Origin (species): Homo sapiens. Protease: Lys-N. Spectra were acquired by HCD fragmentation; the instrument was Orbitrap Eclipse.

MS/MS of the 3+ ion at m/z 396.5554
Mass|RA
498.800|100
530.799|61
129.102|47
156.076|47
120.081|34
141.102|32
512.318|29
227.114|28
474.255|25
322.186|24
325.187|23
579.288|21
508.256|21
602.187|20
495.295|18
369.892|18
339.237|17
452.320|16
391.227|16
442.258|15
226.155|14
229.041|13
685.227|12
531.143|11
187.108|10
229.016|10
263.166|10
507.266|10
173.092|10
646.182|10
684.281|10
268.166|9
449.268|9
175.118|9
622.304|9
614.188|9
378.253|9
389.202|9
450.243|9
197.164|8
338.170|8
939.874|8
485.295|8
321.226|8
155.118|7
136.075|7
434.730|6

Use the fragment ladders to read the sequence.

The 3+ precursor ion, m/z 396.5554, has neutral mass 1186.644 Da.

Reading the y ions from the C-terminus, with water plus a proton (19.018) as the start:
y1 175.118: +156.100 = R
y2 322.186: +147.068 = F
y3 450.243: +128.057 = Q
y4 507.266: +57.023 = G
Last y ion to whole peptide (MH+): 680.39 = residues not identified by this step

b ions read from the N-terminal end; the starting point is a proton (1.007):
b2 226.155: +225.148 = a gap consistent with K + P
b3 339.237: +113.082 = L/I
b4 452.320: +113.083 = L/I

b 452.320 plus y 507.266 differs from the neutral mass plus two protons by 229.07 = a gap consistent with D + N

Reading, N- to C-terminus: <gap 225.148>LL<gap 229.07>GQFR (unresolved stretches are given as masses). I and L are not distinguished.

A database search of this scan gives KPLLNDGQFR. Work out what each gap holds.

KP weighs 225.148, for the gap of 225.148.
ND weighs 229.070, for the gap of 229.07.
Calculated mass 1186.646 Da; observed 1186.644 Da.

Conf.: 99%
Marked peaks: 120.081 [imm. F], 322.186 [y2], 339.237 [b3], 452.320 [b4], 226.155 [b2], 507.266 [y4], 175.118 [y1], 450.243 [y3], 321.226 [b3-H2O]